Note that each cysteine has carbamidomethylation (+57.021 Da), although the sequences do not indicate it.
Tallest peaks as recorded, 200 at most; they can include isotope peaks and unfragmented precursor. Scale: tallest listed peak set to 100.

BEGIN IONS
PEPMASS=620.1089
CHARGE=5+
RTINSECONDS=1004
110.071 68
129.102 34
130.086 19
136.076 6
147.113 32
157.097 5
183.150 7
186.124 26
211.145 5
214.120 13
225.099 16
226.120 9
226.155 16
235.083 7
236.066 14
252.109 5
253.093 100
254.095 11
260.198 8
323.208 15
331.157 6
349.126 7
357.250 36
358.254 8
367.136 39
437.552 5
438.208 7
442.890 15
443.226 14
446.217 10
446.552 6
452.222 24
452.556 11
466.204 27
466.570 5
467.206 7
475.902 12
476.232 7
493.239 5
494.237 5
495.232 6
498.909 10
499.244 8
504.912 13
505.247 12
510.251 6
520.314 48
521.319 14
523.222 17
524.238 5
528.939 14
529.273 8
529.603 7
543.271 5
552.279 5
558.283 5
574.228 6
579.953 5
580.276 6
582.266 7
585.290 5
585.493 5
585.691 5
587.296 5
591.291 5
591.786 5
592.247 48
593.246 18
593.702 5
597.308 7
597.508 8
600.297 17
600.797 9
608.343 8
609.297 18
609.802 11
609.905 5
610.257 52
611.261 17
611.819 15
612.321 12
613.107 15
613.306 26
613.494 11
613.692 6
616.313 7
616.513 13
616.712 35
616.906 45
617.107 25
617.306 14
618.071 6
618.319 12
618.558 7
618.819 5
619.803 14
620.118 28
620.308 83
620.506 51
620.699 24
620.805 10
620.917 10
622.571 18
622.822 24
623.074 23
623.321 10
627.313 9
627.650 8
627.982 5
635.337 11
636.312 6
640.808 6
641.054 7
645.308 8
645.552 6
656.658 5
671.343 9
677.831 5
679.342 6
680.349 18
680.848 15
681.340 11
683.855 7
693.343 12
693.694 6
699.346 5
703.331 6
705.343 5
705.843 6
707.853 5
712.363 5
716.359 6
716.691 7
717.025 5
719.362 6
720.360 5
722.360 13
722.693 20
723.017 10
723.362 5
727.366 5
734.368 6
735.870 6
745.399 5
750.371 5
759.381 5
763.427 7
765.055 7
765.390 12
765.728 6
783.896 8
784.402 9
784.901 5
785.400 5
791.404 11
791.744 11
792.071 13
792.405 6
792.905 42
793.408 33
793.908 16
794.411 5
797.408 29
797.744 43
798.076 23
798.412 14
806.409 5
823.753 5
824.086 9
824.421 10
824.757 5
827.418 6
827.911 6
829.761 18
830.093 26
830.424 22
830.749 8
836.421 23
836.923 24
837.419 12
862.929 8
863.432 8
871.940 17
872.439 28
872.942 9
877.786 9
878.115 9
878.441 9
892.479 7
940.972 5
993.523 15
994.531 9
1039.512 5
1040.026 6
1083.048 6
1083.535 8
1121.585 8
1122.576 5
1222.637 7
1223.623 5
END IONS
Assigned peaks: b2 (253.093) | Imm-H (110.071) | b6 (610.257) | y4 (520.314) | b6-H2O (592.247) | y21^3 M+1 (797.744) | y13^2 (792.905) | b3 (367.136) | y3 (357.250) | parent-H2O^5 M+1 (616.712) | y1-H2O (129.102) | y13^2 M+1 (793.408) | y1 (147.113) | y21^3 (797.408) | y15^2 M+1 (872.439) | b4 (466.204) | internal NV-CO (186.124) | y22^3 M+1 (830.093) | y14^2 M+1 (836.923) | b13^3 (452.222) | y14^2 (836.421) | y21^3 M+2 (798.076) | y22^3 M+2 (830.424) | y19^3 M+1 (722.693) | y1-NH3 (130.086) | b12^2 (609.297) | y11^2 (680.349) | b6-H2O M+1 (593.246) | y22^3 (829.761) | b6 M+1 (611.261) | y15^2 (871.940) | b12-H2O^2 (600.297) | b5 (523.222) | a2 (225.099) | internal PK (226.155) | y13^2 M+2 (793.908) | y8 (993.523) | y10^2 (611.819) | internal PPK (323.208) | y11^2 M+1 (680.848) | y13^3 (528.939) | y4 M+1 (521.319) | y21^3 M+3 (798.412) | b15^3 (504.912) | parent-H2O^5 (616.513) | internal NV (214.120) | y19^3 (722.360) | y14^2 M+2 (837.419) | y5-NH3 (618.319) | y10^2 M+1 (612.321) | y18^3 (693.343) | b15^3 M+1 (505.247) | y20^3 M+1 (765.390) | b14^3 (475.902) | y5 (635.337) | b12^2 M+1 (609.802) | b13^3 M+1 (452.556) | b2 M+1 (254.095) | y11-H2O^2 (671.343) | b12-H2O^2 M+1 (600.797) | internal PQ (226.120) | y13-H2O^2 M+1 (784.402) | y16^3 (627.313) | y24^3 M+1 (878.115) | y24^3 (877.786) | y8 M+1 (994.531) | y15^2 M+2 (872.942) | y16^3 M+1 (627.650) | y13^3 M+1 (529.273) | internal PPKSPT (608.343) | y15-H2O^2 (862.929) | y9 (1121.585) | y3 M+1 (358.254) | y13-H2O^2 (783.896) | y2 (260.198) | y15-H2O^2 M+1 (863.432) | b3-H2O (349.126) | b14^3 M+1 (476.232) | internal PL-CO (183.150) | y10 (1222.637) | a4 (438.208) | b4 M+1 (467.206) | y20^3 (765.055) | y7 (892.479) | y13^3 M+2 (529.603) | a6 (582.266) | y6 (763.427) | b2-H2O (235.083) | y20^3 M+2 (765.728) | y14-H2O^2 (827.418) | Imm-Y (136.076) | a5 (495.232) | b10^2 (510.251) | y12-NH3^2 (735.870) | y18^2 (1039.512) | y13^2 M+3 (794.411) | internal HN (252.109) | internal PTHASP (591.291) | y16^3 M+2 (627.982) | b17^3 (579.953) | y13-H2O^2 M+2 (784.901) | y13-H2O^2 M+3 (785.400) | internal PL (211.145) | internal PTHAS (494.237) | b13^2 (677.831) | internal VG (157.097)
Best hit: DHNVGSPPKSPTHASPQHTQTEKDYPLK, 99%
Modifications: none; Mass error: +0.7 ppm; Matched intensity: 64%; Backbone bonds with an ion: 24 of 27

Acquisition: Frag. method: HCD. Origin: chemical peptide synthesis.